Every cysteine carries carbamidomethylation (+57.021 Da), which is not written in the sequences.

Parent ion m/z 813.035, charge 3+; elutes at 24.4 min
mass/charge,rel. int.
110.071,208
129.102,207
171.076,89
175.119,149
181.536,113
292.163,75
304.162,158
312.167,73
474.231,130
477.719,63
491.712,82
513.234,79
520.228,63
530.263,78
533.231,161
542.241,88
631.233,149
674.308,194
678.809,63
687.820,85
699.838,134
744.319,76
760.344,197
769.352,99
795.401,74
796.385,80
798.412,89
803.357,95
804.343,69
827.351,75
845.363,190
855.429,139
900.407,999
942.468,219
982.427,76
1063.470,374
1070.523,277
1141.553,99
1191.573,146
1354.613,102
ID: DDREDITHTYKYPEGSPEER
Certainty: very strong
Calculated monoisotopic mass: 2436.0830 Da
Protein: Protein-glutamine gamma-glutamyltransferase 2 (Tgm2, P21981)
Position in protein: 434-453
Taxon: Mus musculus
Observed mass: 2436.083 Da
Assignments: y1 (175.119), y2 (304.162), y4 (530.263), y6 (674.308), y7 (803.357), y8 (900.407), y9 (1063.470), y10 (1191.573), y11 (1354.613), b5 (631.233), b6 (744.319), b7 (845.363), b8 (982.427), b8^2+ (491.712), b9^2+ (542.241), b11^2+ (687.820), b12^2+ (769.352), y4-NH3 (513.234), b7-H2O (827.351), b9-H2O^2+ (533.231), b11-H2O^2+ (678.809), b12-H2O^2+ (760.344), imm(H) (110.071)

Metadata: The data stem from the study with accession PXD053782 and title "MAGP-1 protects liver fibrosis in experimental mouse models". The specimen is from Mus musculus. The sample: material: liver extracellular matrix scaffold; genotype: wild type (Mfap2+/+ littermate); treatment: carbon tetrachloride (CCl4) injection; time: 8 weeks of CCl4; extract: decellularized insoluble matrix, in-solution digest. The peptides result from digestion with trypsin. Note that the data were acquired on LTQ Orbitrap Elite with HCD fragmentation.